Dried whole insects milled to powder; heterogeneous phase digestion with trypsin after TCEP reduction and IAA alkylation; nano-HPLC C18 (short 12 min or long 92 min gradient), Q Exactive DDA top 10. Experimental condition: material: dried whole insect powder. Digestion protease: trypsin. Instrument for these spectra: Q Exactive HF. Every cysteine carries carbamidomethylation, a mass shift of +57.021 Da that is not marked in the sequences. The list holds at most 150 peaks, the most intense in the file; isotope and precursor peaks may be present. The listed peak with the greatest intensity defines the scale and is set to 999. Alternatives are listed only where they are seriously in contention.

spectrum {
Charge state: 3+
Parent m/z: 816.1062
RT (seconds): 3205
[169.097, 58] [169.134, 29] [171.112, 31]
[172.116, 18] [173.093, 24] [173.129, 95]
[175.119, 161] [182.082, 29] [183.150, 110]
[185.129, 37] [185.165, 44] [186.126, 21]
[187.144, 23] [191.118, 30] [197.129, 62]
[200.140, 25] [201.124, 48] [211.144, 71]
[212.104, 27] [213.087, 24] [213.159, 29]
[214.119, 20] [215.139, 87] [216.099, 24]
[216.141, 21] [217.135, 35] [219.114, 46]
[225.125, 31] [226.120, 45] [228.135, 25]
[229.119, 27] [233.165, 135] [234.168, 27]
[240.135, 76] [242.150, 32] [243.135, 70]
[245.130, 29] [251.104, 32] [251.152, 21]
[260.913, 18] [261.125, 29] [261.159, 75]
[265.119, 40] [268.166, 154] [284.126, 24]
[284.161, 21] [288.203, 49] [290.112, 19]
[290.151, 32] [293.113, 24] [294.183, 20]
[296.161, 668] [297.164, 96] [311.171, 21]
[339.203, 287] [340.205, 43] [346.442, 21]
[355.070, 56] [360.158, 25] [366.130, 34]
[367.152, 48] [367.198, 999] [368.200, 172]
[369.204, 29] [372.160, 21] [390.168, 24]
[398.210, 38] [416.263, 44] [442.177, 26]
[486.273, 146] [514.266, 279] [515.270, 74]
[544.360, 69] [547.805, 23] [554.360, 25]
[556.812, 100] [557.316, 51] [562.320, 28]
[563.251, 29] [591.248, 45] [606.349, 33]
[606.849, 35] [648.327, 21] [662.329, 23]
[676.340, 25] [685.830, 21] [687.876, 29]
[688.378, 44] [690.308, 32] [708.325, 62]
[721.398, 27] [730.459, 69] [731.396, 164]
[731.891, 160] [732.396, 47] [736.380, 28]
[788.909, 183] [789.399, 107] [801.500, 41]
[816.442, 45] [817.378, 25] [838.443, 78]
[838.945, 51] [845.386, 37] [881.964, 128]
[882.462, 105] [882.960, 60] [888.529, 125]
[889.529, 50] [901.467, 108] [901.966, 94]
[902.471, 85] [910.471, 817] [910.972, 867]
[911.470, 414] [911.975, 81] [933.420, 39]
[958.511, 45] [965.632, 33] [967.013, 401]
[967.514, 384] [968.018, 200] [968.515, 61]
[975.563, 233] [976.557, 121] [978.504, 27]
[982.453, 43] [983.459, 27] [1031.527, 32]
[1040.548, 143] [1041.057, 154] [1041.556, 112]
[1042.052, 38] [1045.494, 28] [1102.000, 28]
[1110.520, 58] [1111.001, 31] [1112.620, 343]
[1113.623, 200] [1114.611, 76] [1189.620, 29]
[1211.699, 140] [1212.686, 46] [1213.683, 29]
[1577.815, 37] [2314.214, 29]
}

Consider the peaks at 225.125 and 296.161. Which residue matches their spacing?
Taking the difference yields 71.036, in agreement with alanine (A), residue mass 71.037.

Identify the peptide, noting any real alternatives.
[-17.0265]-QLAAFIGSVDSYVHSSASVKLQR
P(correct): 99%
Other possibilities: -

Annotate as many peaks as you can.
y1 = 175.119; y3 = 416.263; y4 = 544.360; y6 = 730.459; y7 = 801.500; y8 = 888.529; y9 = 975.563; y10 = 1112.620; y10^2 = 556.812; y11 = 1211.699; y11^2 = 606.349; y12^2 = 687.876; y13^2 = 731.396; y14^2 = 788.909; y15^2 = 838.443; y16^2 = 881.964; y17^2 = 910.471; y18^2 = 967.013; y19^2 = 1040.548; b2 = 225.125; b3 = 296.161; b4 = 367.198; b5 = 514.266; y10-H2O^2 = 547.805; y17-H2O^2 = 901.467; a2 = 197.129; a3 = 268.166; a4 = 339.203; a5 = 486.273; int. IG = 171.112; int. LA = 185.129; int. AF-CO = 191.118; int. AF = 219.114; int. FI-CO = 233.165; int. LQ = 242.150; int. SY = 251.104; int. FI = 261.159; int. AAF = 290.151; int. DSY = 366.130; int. FI-CO+i = 234.168; b3+i = 297.164; a4+i = 340.205; b4+i = 368.200; b4+2i = 369.204; b5+i = 515.270; y10^2+i = 557.316; y11^2+i = 606.849; y12^2+i = 688.378; y13^2+i = 731.891; y13^2+2i = 732.396; y15^2+i = 838.945; y16^2+i = 882.462; y16^2+2i = 882.960; y8+i = 889.529; y17-H2O^2+i = 901.966; y17-H2O^2+2i = 902.471; y17^2+i = 910.972; y17^2+2i = 911.470; y17^2+3i = 911.975; y18^2+i = 967.514; y18^2+2i = 968.018; y18^2+3i = 968.515; y19^2+i = 1041.057; y19^2+2i = 1041.556; y19^2+3i = 1042.052; y10+i = 1113.623

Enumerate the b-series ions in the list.
b2, b3, b4 and b5.

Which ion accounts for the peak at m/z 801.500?
mz=801.500; ion=y7; description=the last 7 residues (ASVKLQR), charge 1+